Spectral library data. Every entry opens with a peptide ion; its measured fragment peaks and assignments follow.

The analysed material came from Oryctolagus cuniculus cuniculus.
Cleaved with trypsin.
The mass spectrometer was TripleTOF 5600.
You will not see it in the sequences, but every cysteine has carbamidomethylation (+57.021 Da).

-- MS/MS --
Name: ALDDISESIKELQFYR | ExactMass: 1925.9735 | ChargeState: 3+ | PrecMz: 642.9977
Mass abundance assignment
110.074 289
120.081 536 imm(F)
129.103 457
136.077 446 imm(Y)
157.135 684 a2+
159.095 145
173.125 270
175.121 338 y1+
185.060 229
187.146 179
197.132 247
201.124 430 int IS
203.066 156
211.109 159
212.106 136
215.138 182
217.080 244
217.138 136
226.121 136
228.132 221
229.129 400
231.059 205
231.106 161
235.100 136
258.111 138
258.152 180
283.147 183
286.106 315
290.163 136
299.151 136
304.121 380
312.164 159
316.155 206 int DIS
344.145 255
354.179 137
371.191 159
399.200 137
409.182 169
413.169 183
431.167 159
432.259 168
437.235 137
455.184 226
476.259 146
485.258 250 y3+
497.256 136
526.246 137
569.298 182
613.325 182 y4+
614.298 160
618.351 364
726.394 660 y5+
731.446 185
756.921 159 y12++
812.446 145
814.429 136 y13++
855.445 972 y6+
871.932 320 y14++
872.421 182
983.539 999 y7+
1096.629 387 y8+
1183.639 721 y9+
1312.686 220 y10+
1399.718 751 y11+
P(correct): 0.99

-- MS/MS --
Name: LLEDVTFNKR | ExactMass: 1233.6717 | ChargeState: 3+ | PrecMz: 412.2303
Mass abundance assignment
102.055 118 imm(E)
110.072 219
120.081 596 imm(F)
129.103 288
130.093 103
136.077 358
137.074 89
143.118 103
158.093 103 y1-NH3+
173.127 118
175.121 360 y1+
181.066 89
187.113 145
197.130 89
199.068 116
199.109 101
199.178 103 a2+
209.100 133
215.139 134
217.083 150
226.115 89
227.065 133
227.101 131
231.117 177
232.135 89
234.144 89
235.107 216
241.129 131
243.140 174
245.080 361
251.144 89
252.137 89
268.133 101
280.120 89
287.161 125
303.184 119
303.217 100 y2+
305.161 89
322.188 125
325.168 125
333.192 103 y5++
358.164 162
361.211 103
364.232 146
378.155 89
383.195 118
400.232 304 y3-NH3+
401.197 103
417.255 148 y3+
441.246 87
451.237 89
502.275 175
547.292 132 y4-NH3+
561.299 145 y9++
564.326 533 y4+
621.336 89
648.355 116 y5-NH3+
665.371 999 y5+
680.380 145
764.440 249 y6+
765.461 89
879.485 291 y7+
990.505 144 y8-H2O+
1008.507 178 y8+
P(correct): 0.99

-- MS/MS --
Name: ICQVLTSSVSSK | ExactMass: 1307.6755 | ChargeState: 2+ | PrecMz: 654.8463
Mass abundance assignment
129.099 128
130.079 64
131.117 296
133.044 177 imm(C(cam))
136.080 102
147.112 113 y1+
178.064 102
181.059 64
183.115 124
198.086 126
200.141 125 int QV-CO
215.139 102 int LT
228.132 151 int QV
234.144 261 y2+
240.097 77
246.127 236 a2+
256.133 165
257.095 128
258.109 166
272.073 128
274.122 588 b2+
284.161 77
289.096 534 int CQ
291.152 77
311.170 189
321.176 485 y3+
324.190 64
325.151 64
326.165 86
341.211 77
343.152 134
357.180 178
360.171 64
370.153 77
373.198 89
388.163 251 int CQV
402.180 350 b3+
407.220 77
420.246 211 y4+
425.239 114
441.210 72
452.247 89
473.251 101
501.261 130
507.280 350 y5+
539.279 77
594.304 375 y6+
598.320 77
659.330 64
677.367 51
695.360 999 y7+
741.259 77
790.427 215 y8-H2O+
808.440 915 y8+
809.430 131
826.339 42
889.508 77 y9-H2O+
907.504 829 y9+
1017.543 51 y10-H2O+
1018.540 277 y10-NH3+
1035.576 636 y10+
1036.562 51
1159.585 73
1195.607 139 y11+
P(correct): 0.99

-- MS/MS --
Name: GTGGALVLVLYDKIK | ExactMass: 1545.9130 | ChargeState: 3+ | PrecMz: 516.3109
Mass abundance assignment
113.072 431
129.102 970 y1-H2O+
131.081 580 a2+
136.076 423 imm(Y)
141.067 356 b2-H2O+
147.113 129 y1+
159.077 297 b2+
185.165 515
186.089 439 int GGA
198.088 161 b3-H2O+
209.094 192
213.160 914
216.098 150 b3+
226.118 611
227.117 193
242.153 249
244.129 718
249.158 306
254.149 136
257.160 131
260.198 343 y2+
265.093 203
269.130 132
271.174 499
277.156 155
279.097 126
285.156 194
287.135 125 int TGGA
299.170 577 int GGAL
312.226 197 int VLV
326.147 227 b5-H2O+
326.246 348 int LVL
339.205 140
341.199 218
353.219 229
357.212 176 int DKI
370.248 274
378.176 142
388.293 324 y3+
389.183 187
392.182 352 int LYD
395.205 162
398.238 396
407.195 382 int YDK
411.237 152
412.254 164
439.233 320 b6-H2O+
502.272 180
503.318 446 y4+
510.301 144 prec-H2O+++
511.321 158
520.281 759
538.296 311 b7-H2O+
605.360 123
615.351 239
633.362 547
651.384 186 b8-H2O+
666.383 819 y5+
732.434 335
779.465 999 y6+
845.517 235
878.534 695 y7+
991.622 857 y8+
1090.682 368 y9+
P(correct): 0.99